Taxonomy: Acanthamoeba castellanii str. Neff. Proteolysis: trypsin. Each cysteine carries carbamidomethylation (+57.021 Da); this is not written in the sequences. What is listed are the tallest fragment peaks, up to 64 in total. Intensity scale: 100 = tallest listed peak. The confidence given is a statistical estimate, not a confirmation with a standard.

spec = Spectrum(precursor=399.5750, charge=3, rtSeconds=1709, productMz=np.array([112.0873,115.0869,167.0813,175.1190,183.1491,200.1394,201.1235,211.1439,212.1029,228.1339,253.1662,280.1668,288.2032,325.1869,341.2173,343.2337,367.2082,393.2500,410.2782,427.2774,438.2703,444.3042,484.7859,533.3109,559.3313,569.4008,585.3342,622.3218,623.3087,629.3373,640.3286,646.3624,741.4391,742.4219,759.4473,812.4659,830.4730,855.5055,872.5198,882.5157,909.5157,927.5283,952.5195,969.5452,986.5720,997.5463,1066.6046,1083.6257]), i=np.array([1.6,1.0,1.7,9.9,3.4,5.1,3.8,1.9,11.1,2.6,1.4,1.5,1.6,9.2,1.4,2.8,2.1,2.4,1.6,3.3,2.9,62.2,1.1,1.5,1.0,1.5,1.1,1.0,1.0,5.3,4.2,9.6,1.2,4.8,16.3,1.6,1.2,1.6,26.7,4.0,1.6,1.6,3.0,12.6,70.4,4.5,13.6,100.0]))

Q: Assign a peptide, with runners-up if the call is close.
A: LPNLLSDIRR (very strong)

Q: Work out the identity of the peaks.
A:
- y9, 1083.6257
- y8, 986.5720
- y3, 444.3042
- y6, 759.4473
- y9-NH3, 1066.6046
- y8-NH3, 969.5452
- int. PN, 212.1029
- y1, 175.1190
- y5, 646.3624
- b3, 325.1869
- y5-NH3, 629.3373
- int. NL-CO, 200.1394
- y6-NH3, 742.4219
- int. PNLLSD, 640.3286
- int. LS, 201.1235
- a2, 183.1491
- y3-NH3, 427.2774
- b4, 438.2703
- int. NL, 228.1339
- b2, 211.1439
- y7-NH3, 855.5055
- a4, 410.2782
- immonium R-NH3, 112.0873
- y9-H2O^2+, 533.3109
- y4^2+, 280.1668
- int. NLL, 341.2173
- y6-H2O, 741.4391
- y8-H2O^2+, 484.7859
- y4, 559.3313

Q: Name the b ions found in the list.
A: b2, b3 and b4.

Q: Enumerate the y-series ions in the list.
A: y1, y3, y4, y5, y6, y8 and y9.